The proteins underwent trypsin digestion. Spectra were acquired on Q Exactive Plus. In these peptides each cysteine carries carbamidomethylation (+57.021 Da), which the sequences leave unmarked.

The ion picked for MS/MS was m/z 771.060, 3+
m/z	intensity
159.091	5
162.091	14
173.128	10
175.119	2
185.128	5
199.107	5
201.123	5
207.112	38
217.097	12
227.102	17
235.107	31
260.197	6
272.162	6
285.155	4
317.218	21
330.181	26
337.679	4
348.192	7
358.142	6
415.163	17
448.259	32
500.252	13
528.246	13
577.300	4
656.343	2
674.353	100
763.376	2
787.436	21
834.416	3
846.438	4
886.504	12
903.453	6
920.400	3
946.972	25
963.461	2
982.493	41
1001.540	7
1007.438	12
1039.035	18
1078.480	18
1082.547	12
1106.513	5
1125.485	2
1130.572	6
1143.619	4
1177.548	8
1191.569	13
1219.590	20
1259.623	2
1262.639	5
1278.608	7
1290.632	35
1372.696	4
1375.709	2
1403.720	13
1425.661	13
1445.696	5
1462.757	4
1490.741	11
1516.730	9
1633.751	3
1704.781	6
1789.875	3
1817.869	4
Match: FSIASNYRLEEDVLPEMGIK (99%)
PTMs: none | Calculated mass: 2310.1566 Da | Bonds covered: 17 of 19
Peak identities: 173.128 is int. SI-28 | 185.128 is int. IA | 199.107 is int. PE-28 | 201.123 is int. SI | 207.112 is a2 | 217.097 is b2-18 | 227.102 is int. PE | 235.107 is b2 | 260.197 is y2 | 272.162 is int. SIA | 317.218 is y3 | 330.181 is b3-18 | 337.679 is y6^2 | 348.192 is b3 | 358.142 is int. PEM | 415.163 is int. PEMG | 448.259 is y4 | 528.246 is int. PEMGI | 577.300 is y5 | 656.343 is y6-18 | 674.353 is y6 | 787.436 is y7 | 846.438 is y14^2 | 886.504 is y8 | 903.453 is y15^2 | 946.972 is y16^2 | 982.493 is y17^2 | 1001.540 is y9 | 1039.035 is y18^2 | 1082.547 is y19^2 | 1130.572 is y10 | 1259.623 is y11 | 1372.696 is y12 | 1425.661 is b12